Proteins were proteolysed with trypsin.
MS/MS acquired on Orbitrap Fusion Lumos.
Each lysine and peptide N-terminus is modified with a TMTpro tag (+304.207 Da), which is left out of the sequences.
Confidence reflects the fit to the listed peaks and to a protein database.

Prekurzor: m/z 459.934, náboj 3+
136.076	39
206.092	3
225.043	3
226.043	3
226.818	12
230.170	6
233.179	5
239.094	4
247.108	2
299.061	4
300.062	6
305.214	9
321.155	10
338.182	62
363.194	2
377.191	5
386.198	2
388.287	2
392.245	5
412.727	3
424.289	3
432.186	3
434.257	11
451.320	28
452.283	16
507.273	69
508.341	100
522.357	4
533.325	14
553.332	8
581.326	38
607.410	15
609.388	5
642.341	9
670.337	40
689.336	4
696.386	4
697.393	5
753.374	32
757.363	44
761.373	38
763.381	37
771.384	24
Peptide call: SN[+0.9840]YTVGK 99%
Modifications: deamidation on N2
Chemical formula: C49[13C]14H102N10[15N]4O19
Calculated monoisotopic mass: 1376.7797 Da
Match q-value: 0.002
Observed mass: 1376.780 Da
Residues the ladder does not order: none
Fragment annotation: 136.076 imm Y, 305.214 intact tag, 392.245 b1, 451.320 y1, 507.273 b2, 508.341 y2, 607.410 y3, 642.341 a3, 670.337 b3, 753.374 b4-H2O, 771.384 b4